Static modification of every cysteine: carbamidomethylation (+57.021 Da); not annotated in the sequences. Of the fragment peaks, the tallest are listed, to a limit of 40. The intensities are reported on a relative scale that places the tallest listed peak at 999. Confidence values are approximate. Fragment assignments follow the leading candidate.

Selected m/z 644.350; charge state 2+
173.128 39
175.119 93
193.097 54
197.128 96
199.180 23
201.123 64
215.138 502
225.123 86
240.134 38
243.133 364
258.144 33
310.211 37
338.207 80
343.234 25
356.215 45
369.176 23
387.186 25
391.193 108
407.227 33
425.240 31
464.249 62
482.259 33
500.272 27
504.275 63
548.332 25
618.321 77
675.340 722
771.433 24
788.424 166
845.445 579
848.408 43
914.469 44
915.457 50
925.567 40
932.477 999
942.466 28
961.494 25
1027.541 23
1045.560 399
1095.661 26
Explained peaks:
y1: 175.12
y3: 391.19
y4: 504.28
y5: 618.32
y6: 675.34
y7: 788.42
y8: 845.45
y9: 932.48
y10: 1045.56
b2: 243.13
b3: 356.22
b5: 500.27
y9-H2O: 914.47
y9-NH3: 915.46
y10-H2O: 1027.54
b2-H2O: 225.12
b3-H2O: 338.21
b4-H2O: 425.24
b5-H2O: 482.26
a2: 215.14
internal-LS-CO: 173.13
internal-LS: 201.12
internal-LSG-H2O: 240.13
internal-LSG: 258.14
Rank 1: ELLSGIGNISER - confident
Modified residues: none
Chemical formula: C54H94N16O20
Theoretical neutral mass: 1286.6830 Da
Bonds covered: 9 of 11
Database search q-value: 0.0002
Residues whose order the peaks leave open: E1-L2, S10-E11

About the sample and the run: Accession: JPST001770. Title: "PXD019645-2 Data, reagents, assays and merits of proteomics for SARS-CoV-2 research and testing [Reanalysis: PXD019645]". The proteins had been digested by trypsin. The mass spectrometer was Orbitrap Fusion Lumos.